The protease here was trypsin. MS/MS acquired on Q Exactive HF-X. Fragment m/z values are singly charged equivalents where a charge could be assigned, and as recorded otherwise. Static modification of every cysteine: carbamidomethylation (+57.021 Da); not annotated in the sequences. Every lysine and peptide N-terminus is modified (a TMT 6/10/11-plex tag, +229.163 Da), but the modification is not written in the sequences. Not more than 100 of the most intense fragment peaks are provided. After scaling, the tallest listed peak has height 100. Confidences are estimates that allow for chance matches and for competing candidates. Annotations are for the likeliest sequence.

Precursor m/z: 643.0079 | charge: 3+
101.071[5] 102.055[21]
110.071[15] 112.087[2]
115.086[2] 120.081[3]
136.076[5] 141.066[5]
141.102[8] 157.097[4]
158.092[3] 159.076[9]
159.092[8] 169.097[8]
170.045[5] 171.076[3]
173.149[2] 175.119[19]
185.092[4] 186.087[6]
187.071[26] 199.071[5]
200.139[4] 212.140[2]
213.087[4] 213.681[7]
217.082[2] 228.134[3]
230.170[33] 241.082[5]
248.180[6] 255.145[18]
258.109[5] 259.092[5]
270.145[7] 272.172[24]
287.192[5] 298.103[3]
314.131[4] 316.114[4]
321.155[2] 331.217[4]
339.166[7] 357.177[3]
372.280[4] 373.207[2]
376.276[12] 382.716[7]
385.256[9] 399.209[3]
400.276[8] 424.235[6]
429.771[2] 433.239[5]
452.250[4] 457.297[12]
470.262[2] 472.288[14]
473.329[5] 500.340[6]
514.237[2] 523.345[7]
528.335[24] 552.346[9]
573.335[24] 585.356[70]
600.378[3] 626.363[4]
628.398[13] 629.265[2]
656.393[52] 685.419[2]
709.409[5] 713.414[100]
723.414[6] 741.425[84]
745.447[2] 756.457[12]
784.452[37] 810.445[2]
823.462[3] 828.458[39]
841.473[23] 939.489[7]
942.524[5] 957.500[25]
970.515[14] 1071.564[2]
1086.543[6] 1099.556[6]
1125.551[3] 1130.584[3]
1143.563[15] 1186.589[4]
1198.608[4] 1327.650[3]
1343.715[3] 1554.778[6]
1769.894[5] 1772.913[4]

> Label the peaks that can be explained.
imm E = 102.055 | imm R-NH3 = 112.087 | int(PA-CO) = 141.102 | int(SP-CO) = 157.097 | y1-NH3 = 158.092 | int(GE-CO) = 159.076 | int(PA) = 169.097 | y1 = 175.119 | int(SP) = 185.092 | int(GAG) = 186.087 | int(GE) = 187.071 | int(ES-H2O) = 199.071 | int(ES) = 217.082 | y4-NH3++ = 228.134 | cleaved tag = 230.170 | int(EE-H2O) = 241.082 | y2-NH3 = 255.145 | int(AGE) = 258.109 | int(EE) = 259.092 | int(PAT) = 270.145 | y2 = 272.172 | b1 = 287.192 | int(GEE-H2O) = 298.103 | int(GEE) = 316.114 | int(SPAT) = 357.177 | a2 = 372.280 | int(ATSL) = 373.207 | y3 = 385.256 | b2 = 400.276 | b3 = 457.297 | int(PATSL) = 470.262 | y4 = 472.288 | a4 = 500.340 | b4 = 528.335 | y5 = 573.335 | b5 = 585.356 | y6-H2O = 626.363 | a6 = 628.398 | b6 = 656.393 | a7 = 685.419 | b7 = 713.414 | y7-H2O = 723.414 | y7 = 741.425 | a8 = 756.457 | b8 = 784.452 | y8-H2O = 810.445 | b9-H2O = 823.462 | y8 = 828.458 | b9 = 841.473 | y9-H2O = 939.489 | a10 = 942.524 | y9 = 957.500 | b10 = 970.515 | a11 = 1071.564 | y10 = 1086.543 | b11 = 1099.556 | y11-H2O = 1125.551 | y11 = 1143.563 | b12 = 1186.589

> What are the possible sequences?
GLGAGAGAGEESPATSLPR
Assignment confidence: confident

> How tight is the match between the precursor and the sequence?
That is an error of +0.5 ppm, since the calculated m/z is 643.0076.